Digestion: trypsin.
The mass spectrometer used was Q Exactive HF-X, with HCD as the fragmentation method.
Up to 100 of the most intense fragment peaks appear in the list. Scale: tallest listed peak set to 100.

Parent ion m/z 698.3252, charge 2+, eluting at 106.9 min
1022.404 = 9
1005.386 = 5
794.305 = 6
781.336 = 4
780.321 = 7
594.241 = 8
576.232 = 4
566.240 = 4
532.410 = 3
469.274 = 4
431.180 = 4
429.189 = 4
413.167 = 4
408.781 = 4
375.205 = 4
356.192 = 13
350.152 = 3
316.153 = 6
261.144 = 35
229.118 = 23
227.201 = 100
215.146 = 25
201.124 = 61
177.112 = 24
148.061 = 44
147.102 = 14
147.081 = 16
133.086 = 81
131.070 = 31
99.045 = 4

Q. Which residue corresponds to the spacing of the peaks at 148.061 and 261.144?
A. A residue mass of 113.084, that of leucine or isoleucine (L/I), matches the observed gap of 113.083.

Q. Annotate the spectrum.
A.
  148.061 y1 +E
  261.144 y2 +L
  229.118 b2 +DL
  316.153 b3 +S
  431.180 b4 +D
  594.241 b5 +Y
  780.321 b6 +W
  413.167 b4-H2O
  576.232 b5-H2O
  1005.386 b8-NH3
  201.124 a2
  356.192 NQL internal
  429.189 WNQ internal
  469.274 NQLL internal

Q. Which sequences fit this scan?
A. DLSDYWNQLLE [99%]

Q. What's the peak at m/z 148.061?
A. Identity of m/z 148.061: y1 - the last residue (E), charge 1+.

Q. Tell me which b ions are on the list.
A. b2, b3, b4, b5 and b6.

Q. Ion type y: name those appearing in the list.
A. y1 and y2.

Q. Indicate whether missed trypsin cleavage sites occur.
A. None.